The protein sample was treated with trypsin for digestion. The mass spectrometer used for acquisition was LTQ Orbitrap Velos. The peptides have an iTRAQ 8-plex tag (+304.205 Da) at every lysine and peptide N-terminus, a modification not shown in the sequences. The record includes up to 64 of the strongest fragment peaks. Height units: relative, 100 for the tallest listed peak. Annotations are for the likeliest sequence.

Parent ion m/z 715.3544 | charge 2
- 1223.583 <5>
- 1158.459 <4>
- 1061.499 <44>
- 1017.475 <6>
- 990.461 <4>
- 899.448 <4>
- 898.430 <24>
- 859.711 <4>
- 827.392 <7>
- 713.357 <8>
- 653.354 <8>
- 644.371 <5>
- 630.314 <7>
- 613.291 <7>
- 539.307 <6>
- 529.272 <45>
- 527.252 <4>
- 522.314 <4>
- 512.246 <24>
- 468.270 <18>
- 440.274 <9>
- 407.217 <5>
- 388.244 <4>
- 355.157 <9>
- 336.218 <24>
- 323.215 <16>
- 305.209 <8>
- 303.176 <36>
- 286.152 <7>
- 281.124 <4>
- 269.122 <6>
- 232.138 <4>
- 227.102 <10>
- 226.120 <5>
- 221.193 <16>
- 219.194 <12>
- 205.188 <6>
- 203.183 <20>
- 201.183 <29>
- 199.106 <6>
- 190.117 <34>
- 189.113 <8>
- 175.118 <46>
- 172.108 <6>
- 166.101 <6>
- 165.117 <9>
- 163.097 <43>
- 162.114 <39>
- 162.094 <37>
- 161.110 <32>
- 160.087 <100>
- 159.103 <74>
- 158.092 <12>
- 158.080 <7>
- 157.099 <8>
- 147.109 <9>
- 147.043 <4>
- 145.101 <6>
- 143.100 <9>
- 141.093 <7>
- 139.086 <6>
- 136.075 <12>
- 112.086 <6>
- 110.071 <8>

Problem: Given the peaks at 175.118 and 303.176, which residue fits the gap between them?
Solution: For a gap of 128.058, the match is glutamine (Q), with residue mass 128.059.

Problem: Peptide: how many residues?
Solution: 9 residues.

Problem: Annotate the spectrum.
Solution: 175.118 (y1 +R) | 303.176 (y2 +Q) | 529.272 (y4 +PE) | 630.314 (y5 +T) | 468.270 (b1 +Y) | 539.307 (b2 +A) | 653.354 (b3 +N) | 158.092 (y1-NH3) | 286.152 (y2-NH3) | 512.246 (y4-NH3) | 613.291 (y5-NH3) | 713.357 (y6-CH4SO) | 827.392 (y7-CH4SO) | 898.430 (y8-CH4SO) | 440.274 (a1) | 355.157 (PEQ internal) | 112.086 (Imm-R-NH3) | 136.075 (Imm-Y) | 305.209 (intact tag)

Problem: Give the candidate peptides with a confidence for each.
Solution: YANM(ox)TPEQR [near certain]

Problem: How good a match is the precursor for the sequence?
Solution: Theory gives m/z 715.3560; the error is then -2.2 ppm.